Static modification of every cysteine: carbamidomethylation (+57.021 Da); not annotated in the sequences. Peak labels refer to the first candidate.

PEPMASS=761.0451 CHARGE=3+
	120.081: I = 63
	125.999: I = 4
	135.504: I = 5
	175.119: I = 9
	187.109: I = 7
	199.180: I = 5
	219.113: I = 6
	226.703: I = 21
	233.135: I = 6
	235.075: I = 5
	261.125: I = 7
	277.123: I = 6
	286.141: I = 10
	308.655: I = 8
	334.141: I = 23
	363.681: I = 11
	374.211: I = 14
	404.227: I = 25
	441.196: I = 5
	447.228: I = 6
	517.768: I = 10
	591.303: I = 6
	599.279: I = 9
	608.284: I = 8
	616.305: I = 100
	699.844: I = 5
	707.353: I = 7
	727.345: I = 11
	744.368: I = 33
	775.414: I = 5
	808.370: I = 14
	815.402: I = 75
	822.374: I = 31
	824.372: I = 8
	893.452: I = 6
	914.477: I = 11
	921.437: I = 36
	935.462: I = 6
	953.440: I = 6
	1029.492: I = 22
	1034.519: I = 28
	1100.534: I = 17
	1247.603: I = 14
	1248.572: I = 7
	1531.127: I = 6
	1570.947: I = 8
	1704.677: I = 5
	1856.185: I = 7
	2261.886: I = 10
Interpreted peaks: y5 616.305 | y7 815.402 | Imm-F 120.081 | b8 921.437 | y6 744.368 | b7 822.374 | b9 1034.519 | y3 404.227 | internal AM[+31.9898]V 334.141 | y9 1029.492 | y10 1100.534 | y11 1247.603 | b3 374.211 | y6-NH3 727.345 | y8 914.477 | y6-H2O++ 363.681 | internal ADV 286.141 | y5-NH3 599.279 | y1 175.119 | b5 608.284 | y5++ 308.655 | b2 261.125 | b6 707.353 | internal FA 219.113 | a8 893.452 | internal IAM[+31.9898]V 447.228 | a2 233.135 | internal AM[+31.9898] 235.075
Peptide matches:
1) M[+15.9949]LIAM[+31.9898]VDVIFADVAQPDQTR, highly likely, 90%
Modifications: oxidation on M1 and dioxidation on M5
Formula: C98H161N25O33S2
Error: +0.2 ppm
Bonds covered: 15 of 19
Protein match: rRNA 2'-O-methyltransferase fibrillarin (FBL, P22087)
Protein positions: 225-244
Protein's organism: Homo sapiens
Precursor neutral mass: 2280.113 Da

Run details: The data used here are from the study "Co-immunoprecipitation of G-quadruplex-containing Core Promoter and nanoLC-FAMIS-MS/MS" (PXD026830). The biological material was derived from Homo sapiens. The sample: strain: HEK293T; material: nuclear extract; extract: pull-down with biotinylated G4-containing core promoter DNA; treatment: TMPyP4; dose: 20 µM. The protease here was trypsin. Instrument: Orbitrap Exploris 480, HCD.